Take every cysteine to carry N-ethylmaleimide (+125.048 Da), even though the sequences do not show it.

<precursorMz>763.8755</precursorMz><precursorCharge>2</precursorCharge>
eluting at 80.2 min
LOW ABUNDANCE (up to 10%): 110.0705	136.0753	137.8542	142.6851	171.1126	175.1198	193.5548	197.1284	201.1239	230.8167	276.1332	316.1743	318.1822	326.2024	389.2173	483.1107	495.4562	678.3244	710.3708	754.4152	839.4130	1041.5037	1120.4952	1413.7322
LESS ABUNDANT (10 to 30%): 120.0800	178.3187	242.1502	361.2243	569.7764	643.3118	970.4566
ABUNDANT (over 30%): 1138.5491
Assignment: LGAFPAMEYSVWR
Confidence in the match: 99%
Calculated mass: 1525.7388 Da
Precursor mass error: -1.5 ppm
Cleavages seen: 8 of 12
Neutral mass: 1525.736 Da
Identified fragments: 175.1198 y1, 710.3708 y5, 839.4130 y6, 970.4566 y7, 1041.5037 y8, 1138.5491 y9, 569.7764 y9^2, 643.3118 y10^2, 171.1126 b2, 242.1502 b3, 389.2173 b4, 361.2243 a4, 120.0800 imm. F, 136.0753 imm. Y

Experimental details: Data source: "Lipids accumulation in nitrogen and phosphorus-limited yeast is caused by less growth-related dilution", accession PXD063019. Organisms in this study: Yarrowia lipolytica and Rhodotorula toruloides. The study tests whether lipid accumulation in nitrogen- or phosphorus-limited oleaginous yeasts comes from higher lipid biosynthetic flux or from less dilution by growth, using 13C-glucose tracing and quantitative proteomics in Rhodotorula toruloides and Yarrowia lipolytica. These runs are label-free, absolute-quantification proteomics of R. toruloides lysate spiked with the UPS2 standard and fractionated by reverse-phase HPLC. Recorded for this sample: strain: IFO0880; material: cells; method: label-free data-dependent acquisition, Orbitrap Fusion Lumos. The digest was prepared with trypsin. Fragmentation method: HCD.